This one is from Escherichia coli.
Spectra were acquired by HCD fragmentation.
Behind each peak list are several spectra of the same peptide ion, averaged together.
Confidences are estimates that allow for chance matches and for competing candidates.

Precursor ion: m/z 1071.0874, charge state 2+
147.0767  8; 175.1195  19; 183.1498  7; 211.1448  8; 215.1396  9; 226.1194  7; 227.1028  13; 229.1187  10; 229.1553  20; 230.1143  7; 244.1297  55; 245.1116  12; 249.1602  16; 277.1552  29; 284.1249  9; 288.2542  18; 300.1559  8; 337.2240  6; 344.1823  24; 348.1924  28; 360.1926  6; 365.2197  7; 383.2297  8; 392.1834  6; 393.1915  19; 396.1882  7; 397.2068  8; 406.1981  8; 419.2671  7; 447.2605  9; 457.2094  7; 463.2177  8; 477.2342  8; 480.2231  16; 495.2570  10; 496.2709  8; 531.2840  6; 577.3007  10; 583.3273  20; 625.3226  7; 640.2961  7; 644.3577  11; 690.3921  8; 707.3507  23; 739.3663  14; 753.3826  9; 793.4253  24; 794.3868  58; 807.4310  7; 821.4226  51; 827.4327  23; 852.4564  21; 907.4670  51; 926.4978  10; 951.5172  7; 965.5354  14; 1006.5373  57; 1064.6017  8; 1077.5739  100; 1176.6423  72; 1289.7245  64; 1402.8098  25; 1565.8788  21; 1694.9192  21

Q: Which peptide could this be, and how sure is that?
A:
#1 YLAVEYLLVAVLSNLSSMR [firm, 99%]

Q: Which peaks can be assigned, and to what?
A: 1077.57: y10, 1176.64: y11, 1289.72: y12, 794.39: y7, 1006.54: y9, 907.47: y8, 277.16: b2, 348.19: b3, 1402.81: y13, 707.35: y6, 852.46: b7, 1565.88: y14, 1694.92: y15, 175.12: y1, 393.19: y3, 249.16: a2, 480.22: y4, 965.54: b8, 739.37: b6, 229.12: internal VE, 495.26: y9-NH3²⁺, 447.26: b4, 463.22: internal AVEY, 406.20: internal EYL, 300.16: internal AVE, 1064.60: b9, 419.27: a4, 392.18: internal VEY

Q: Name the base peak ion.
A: The peak at m/z 1077.5739 is the ion y10, which here means the last 10 residues (AVLSNLSSMR), charge 1+.

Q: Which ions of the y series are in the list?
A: y1, y3, y4, y6, y7, y8, y9, y10, y11, y12, y13, y14 and y15.